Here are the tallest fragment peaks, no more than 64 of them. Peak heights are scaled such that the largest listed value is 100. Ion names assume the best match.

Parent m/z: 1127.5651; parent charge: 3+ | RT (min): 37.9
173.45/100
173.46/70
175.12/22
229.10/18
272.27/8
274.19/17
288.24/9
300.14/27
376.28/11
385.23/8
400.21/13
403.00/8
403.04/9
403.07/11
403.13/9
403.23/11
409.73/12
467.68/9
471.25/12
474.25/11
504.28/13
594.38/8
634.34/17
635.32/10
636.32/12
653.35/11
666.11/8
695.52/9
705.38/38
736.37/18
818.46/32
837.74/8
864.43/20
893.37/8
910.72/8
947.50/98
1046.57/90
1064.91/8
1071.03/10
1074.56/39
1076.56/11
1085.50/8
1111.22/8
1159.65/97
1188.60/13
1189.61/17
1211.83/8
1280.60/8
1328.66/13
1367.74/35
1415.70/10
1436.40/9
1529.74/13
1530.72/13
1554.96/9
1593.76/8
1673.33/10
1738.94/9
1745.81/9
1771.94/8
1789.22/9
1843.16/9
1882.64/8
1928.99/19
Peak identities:
175.12 → y1 +R
274.19 → y2 +V
403.23 → y3 +E
504.28 → y4 +T
635.32 → y5 +M
736.37 → y6 +T
864.43 → y7 +Q
1074.56 → y9 +PI
1188.60 → y10 +N
1593.76 → y14
634.34 → b4
705.38 → b5 +A
818.46 → b6 +L
947.50 → b7 +E
1046.57 → b8 +V
1159.65 → b9 +I
1328.66 → y12-CH4SO
1415.70 → y13-CH4SO
1529.74 → y14-CH4SO
1745.81 → y16-CH4SO
229.10 → internal-PM
300.14 → internal-PMA
1189.61 → y10 13C
Putative peptide: (tmt)-AFADALEVIPMALSENSGM(ox)NPIQTMTEVR, probability 0.70; alternatively (tmt)-AFADALEVIPM(ox)ALSENSGMNPIQTMTEVR, probability 0.30
From protein: T-complex protein 1 subunit epsilon (CCT5, P48643)
Position in protein: 450-478
Organism: Homo sapiens

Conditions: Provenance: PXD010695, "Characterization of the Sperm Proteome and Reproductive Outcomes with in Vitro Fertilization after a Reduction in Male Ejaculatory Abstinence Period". This sample is of Homo sapiens origin. Sample conditions: material: sperm from semen; clinical group: normal. Protease for the digest: trypsin. Which instrument and fragmentation? Orbitrap Fusion and HCD.